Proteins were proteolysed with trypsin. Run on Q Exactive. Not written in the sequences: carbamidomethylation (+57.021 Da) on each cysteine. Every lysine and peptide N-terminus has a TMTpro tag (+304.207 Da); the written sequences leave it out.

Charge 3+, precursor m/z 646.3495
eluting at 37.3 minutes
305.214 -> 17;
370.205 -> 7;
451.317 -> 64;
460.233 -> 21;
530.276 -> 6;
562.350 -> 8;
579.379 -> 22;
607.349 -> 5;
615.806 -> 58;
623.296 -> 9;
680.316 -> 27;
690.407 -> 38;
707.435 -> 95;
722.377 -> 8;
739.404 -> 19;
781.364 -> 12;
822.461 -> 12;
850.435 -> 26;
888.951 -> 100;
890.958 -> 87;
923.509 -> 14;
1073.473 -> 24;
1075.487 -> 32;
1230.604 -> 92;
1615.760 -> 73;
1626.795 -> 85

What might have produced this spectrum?
YRDQFTDQQK, probability 99%

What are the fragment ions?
{"305.214": "intact tag", "370.205": "b3²⁺", "451.317": "y1", "562.350": "y2-NH3", "579.379": "y2", "607.349": "b2-NH3", "615.806": "b7²⁺", "690.407": "y3-NH3", "707.435": "y3", "722.377": "b3-NH3", "739.404": "b3", "822.461": "y4", "850.435": "b4-NH3", "923.509": "y5", "1230.604": "b7"}